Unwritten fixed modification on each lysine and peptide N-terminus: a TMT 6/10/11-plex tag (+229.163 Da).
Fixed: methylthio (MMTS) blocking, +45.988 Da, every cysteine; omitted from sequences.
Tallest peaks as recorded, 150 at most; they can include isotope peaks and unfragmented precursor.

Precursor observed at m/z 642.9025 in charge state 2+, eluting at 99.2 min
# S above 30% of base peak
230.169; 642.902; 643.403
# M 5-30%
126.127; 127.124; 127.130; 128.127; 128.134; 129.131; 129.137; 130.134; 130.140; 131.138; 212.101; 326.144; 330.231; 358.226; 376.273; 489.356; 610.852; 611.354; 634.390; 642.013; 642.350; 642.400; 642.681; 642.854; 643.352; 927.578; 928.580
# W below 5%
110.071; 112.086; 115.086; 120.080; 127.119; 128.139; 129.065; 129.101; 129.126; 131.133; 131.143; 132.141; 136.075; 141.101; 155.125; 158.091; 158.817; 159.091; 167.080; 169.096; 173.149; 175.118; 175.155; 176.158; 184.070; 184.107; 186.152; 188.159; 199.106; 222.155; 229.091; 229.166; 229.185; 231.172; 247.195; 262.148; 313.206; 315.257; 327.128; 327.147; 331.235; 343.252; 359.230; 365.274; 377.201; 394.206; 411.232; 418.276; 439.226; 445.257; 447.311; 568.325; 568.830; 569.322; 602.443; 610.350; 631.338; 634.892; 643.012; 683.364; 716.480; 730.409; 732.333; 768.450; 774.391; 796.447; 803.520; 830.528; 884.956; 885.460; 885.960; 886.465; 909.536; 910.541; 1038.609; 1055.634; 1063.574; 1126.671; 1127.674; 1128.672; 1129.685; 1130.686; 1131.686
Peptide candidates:
  QPNNILK | 99%
PTMs: only the fixed ones; Theoretical neutral mass: 1283.7967 Da; Matched intensity: 74%; Backbone bonds with an ion: 6 of 6; Neutral mass: 1283.790 Da
Peaks accounted for: precursor(2+) = 642.902, precursor(2+)+i = 643.403, tag ion = 230.169, reporter ion = 126.127, reporter ion = 127.130, reporter ion = 128.127, reporter ion = 128.134, b1 = 358.226, y6 = 927.578, reporter ion = 127.124, reporter ion = 130.140, reporter ion = 131.138, reporter ion = 130.134, reporter ion = 129.137, reporter ion = 129.131, a1 = 330.231, y1 = 376.273, y6+i = 928.580, y2 = 489.356, precursor-NH3(2+) = 634.390, int(PNN) = 326.144, tag ion+i = 231.172, b4 = 683.364, precursor-NH3(2+)+i = 634.892, b5 = 796.447, y3 = 602.443, b1+i = 359.230, b6 = 909.536, y4 = 716.480, b6+i = 910.541, y5 = 830.528, reporter ion = 128.139, reporter ion = 131.133, reporter ion = 131.143, int(PNNI) = 439.226, a1+i = 331.235, a5 = 768.450, b3 = 569.322, reporter ion = 129.126, int(PNN)+i = 327.147, reporter ion = 127.119, reporter ion+i = 132.141

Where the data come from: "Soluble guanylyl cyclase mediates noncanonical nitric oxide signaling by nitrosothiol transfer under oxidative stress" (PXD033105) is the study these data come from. Species in the dataset: Mus musculus and Rattus norvegicus. The digest was prepared with trypsin. Source instrument: Q Exactive HF.